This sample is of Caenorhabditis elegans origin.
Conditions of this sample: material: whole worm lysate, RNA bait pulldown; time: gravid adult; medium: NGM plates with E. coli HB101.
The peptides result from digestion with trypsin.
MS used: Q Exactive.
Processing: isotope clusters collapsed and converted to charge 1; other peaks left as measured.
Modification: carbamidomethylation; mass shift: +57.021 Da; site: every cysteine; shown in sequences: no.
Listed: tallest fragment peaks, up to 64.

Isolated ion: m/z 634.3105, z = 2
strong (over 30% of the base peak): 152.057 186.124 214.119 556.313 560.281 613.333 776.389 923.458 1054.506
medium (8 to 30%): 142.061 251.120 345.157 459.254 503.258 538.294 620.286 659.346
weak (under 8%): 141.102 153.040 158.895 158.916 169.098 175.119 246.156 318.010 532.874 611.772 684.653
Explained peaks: 186.124: a(2) | 214.119: b(2) | 345.157: b(3) | 459.254: y(5) | 538.294: y(6)-H2O | 556.313: y(6) | 613.333: y(7) | 776.389: y(8) | 923.458: y(9) | 1054.506: y(10)
Putative peptide: NVMFYGPPGTGK
Confidence in the match: 99%
Mods: none; Elemental formula: C58H86N14O16S; Calculated monoisotopic mass: 1266.6067 Da; Error: -0.2 ppm; Cleavages seen: 6 of 11; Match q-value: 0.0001; Neutral mass: 1266.606 Da; Order not fixed by the main ion series: N1-V2, P8-K12